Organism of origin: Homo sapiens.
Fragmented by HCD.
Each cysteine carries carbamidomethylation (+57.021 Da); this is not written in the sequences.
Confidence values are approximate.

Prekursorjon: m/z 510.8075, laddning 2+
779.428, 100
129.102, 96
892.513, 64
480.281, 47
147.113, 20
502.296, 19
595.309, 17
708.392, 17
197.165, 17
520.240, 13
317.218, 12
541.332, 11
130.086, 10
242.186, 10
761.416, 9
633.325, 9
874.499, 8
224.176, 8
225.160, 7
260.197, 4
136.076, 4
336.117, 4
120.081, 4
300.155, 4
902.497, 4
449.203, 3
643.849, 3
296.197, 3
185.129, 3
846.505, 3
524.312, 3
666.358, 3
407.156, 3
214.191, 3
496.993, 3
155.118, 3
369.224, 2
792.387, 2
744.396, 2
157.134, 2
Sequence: KLALDYGIK
Estimated probability: 50%
Runners-up: KLAIDYGIK, 50%
Measured neutral mass: 1019.600 Da
Annotation, assuming the first: 129.10 [y1-H2O], 130.09 [y1-NH3], 136.08 [Y immonium], 147.11 [y1], 157.13 [internal-LA-CO], 185.13 [internal-LA], 214.19 [a2], 224.18 [b2-H2O], 225.16 [b2-NH3], 242.19 [b2], 260.20 [y2], 296.20 [b3-NH3], 300.16 [internal-ALD], 317.22 [y3], 336.12 [internal-DYG], 449.20 [internal-LDYG], 480.28 [y4], 502.30 [precursor-NH3^2], 524.31 [b5-NH3], 541.33 [b5], 595.31 [y5], 708.39 [y6], 744.40 [b7-NH3], 761.42 [b7], 779.43 [y7], 846.51 [a8], 874.50 [b8], 892.51 [y8]